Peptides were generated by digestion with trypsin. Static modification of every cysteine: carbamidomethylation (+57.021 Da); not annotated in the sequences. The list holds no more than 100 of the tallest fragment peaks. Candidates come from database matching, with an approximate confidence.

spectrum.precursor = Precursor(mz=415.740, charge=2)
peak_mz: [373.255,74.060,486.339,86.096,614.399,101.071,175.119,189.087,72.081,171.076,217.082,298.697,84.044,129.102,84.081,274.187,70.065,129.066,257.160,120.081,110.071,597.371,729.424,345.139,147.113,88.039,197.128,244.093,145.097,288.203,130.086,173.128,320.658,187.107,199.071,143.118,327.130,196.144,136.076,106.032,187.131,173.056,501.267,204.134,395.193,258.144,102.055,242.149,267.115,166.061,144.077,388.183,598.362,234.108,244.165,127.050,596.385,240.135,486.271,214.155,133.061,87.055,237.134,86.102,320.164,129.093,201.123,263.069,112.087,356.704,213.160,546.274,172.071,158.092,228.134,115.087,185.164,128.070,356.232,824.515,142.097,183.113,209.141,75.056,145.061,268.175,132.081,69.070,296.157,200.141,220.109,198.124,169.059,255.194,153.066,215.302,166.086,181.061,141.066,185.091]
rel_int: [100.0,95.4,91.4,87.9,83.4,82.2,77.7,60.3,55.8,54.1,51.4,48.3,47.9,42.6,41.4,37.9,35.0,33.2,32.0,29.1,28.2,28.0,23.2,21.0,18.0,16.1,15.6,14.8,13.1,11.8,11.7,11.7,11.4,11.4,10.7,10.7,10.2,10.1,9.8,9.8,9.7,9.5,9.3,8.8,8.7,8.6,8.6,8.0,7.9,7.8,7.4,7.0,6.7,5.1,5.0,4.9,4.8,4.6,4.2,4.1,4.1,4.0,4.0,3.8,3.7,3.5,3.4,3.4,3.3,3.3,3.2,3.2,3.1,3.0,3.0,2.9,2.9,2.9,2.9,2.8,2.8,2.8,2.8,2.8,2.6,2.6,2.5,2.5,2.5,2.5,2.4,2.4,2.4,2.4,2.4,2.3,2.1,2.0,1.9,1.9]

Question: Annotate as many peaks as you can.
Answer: y1 (175.119); y2 (274.187); y3 (373.255); y4 (486.339); y5 (614.399); y6 (729.424); b2 (217.082); b3 (345.139); y1-NH3 (158.092); y2-NH3 (257.160); y3-NH3 (356.232); y5-NH3 (597.371); y6-NH3 2+ (356.704); b2-H2O (199.071); b3-H2O (327.130); a1 (74.060); a2 (189.087); int(IV-CO) (185.164); int(IV) (213.160); int(QI-CO) (214.155); int(QI) (242.149); int(DQ) (244.093); imm(V) (72.081); imm(Q-NH3) (84.044); imm(L/I) (86.096); imm(D) (88.039); imm(Q) (101.071); imm(R-NH3) (112.087)

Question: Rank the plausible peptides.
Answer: TDQIVVR, 99%